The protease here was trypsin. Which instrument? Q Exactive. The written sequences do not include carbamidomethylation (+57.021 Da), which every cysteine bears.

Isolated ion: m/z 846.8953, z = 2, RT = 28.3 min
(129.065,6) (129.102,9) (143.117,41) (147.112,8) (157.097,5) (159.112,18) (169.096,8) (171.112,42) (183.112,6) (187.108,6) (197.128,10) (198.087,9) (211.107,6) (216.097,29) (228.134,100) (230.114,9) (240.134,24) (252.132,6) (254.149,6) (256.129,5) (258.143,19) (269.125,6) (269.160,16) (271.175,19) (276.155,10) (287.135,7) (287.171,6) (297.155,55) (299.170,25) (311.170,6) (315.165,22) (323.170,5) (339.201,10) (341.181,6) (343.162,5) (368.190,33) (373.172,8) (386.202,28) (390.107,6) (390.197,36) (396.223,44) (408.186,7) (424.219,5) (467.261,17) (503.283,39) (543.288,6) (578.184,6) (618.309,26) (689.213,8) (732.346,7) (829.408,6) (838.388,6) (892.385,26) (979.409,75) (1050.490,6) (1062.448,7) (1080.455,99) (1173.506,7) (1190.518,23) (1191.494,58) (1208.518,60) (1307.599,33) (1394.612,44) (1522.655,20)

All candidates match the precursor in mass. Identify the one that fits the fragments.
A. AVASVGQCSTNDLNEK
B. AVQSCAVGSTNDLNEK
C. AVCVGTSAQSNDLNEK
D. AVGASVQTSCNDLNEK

(D)
The matched b and y ions number 11 for A, 13 for B, 9 for C and 18 for D.

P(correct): 0.99
Fragment matches: y1 147.11, y2 276.16, y3 390.20, y4 503.28, y5 618.31, y6 732.35, y7 892.39, y8 979.41, y9 1080.46, y10 1208.52, y11 1307.60, y12 1394.61, y14 1522.66, b2 171.11, b3 228.13, b4 299.17, b5 386.20, b12 1190.52, y1-H2O 129.10, y2-H2O 258.14, y3-NH3 373.17, y9-H2O 1062.45, y10-NH3 1191.49, b5-H2O 368.19, b6-H2O 467.26, a2 143.12, a4 271.18, precursor-NH3^2 838.39, GA internal 129.07, VG internal 157.10, SV-CO internal 159.11, SV-H2O internal 169.10, SV internal 187.11, GAS-H2O internal 198.09, GAS internal 216.10, QT internal 230.11, SVQ-H2O internal 297.16, SVQ internal 315.17, NDL internal 343.16, CND internal 390.11